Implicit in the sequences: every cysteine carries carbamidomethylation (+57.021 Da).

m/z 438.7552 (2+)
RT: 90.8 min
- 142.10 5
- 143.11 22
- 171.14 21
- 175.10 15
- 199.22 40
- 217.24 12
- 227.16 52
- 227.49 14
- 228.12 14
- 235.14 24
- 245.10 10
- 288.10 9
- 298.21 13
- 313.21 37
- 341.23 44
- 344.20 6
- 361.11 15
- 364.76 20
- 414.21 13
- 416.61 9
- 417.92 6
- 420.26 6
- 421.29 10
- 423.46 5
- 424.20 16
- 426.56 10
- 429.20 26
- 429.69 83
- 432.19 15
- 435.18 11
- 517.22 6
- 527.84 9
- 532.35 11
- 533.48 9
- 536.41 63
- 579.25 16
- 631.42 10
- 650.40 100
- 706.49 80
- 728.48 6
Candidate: ILAFAWR
Confidence in the match: 0.98
Mods: none; Intensity explained: 41%; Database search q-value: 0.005; Protein match: monogalactosyldiacylglycerol synthase (AB1Y20_007868, A0AB34IUY2); Position in protein: 101-107; Taxon: Prymnesium parvum; Measured neutral mass: 875.496 Da
Assignments: y1 (175.10); a2 (199.22); b2 (227.16); b3 (298.21); y2-NH3 (344.20); y2 (361.11); y3-H2O (414.21); p-H2O 2+ (429.69); y3 (432.19); y4 (579.25); y5 (650.40)

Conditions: Origin (species): Prymnesium parvum. Sample details: strain: 12B1; material: lyophilized cell pellet; extract: tryptic peptides (urea/SDS lysate). Protein digestion was performed with trypsin. MS/MS on Orbitrap Fusion, fragmentation by CID. MS2 resolution: low (0.5 m/z tolerance).